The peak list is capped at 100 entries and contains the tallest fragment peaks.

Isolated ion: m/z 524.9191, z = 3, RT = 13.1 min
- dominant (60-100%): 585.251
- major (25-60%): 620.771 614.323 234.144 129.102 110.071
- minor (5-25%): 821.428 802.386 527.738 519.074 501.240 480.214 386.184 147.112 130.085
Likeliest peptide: RQDTLMGHDDAVSK (99%)
Modifications: none | Molecular formula: C63H105N21O24S | Error: -0.5 ppm | Intensity explained: 93% | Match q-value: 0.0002 | From protein: Protein FAN isoform X1 (nsmaf.L, A0A1L8FZ18) | Residues: 706-719 | Observed mass: 1571.735 Da
Explained peaks:
110.071	Imm-H
129.102	y(1)-H2O
130.085	y(1)-NH3
147.112	y(1)
234.144	y(2)
386.184	y(7)²⁺
480.214	y(9)²⁺
501.240	b(4)
527.738	b(9)²⁺
585.251	b(10)²⁺
614.323	b(5)
620.771	b(11)²⁺
802.386	b(7)

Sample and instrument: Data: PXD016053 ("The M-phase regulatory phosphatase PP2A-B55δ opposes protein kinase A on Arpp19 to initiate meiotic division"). The sample originates from Xenopus laevis. Peptides were produced with trypsin as the protease. These spectra were measured on Q Exactive Plus.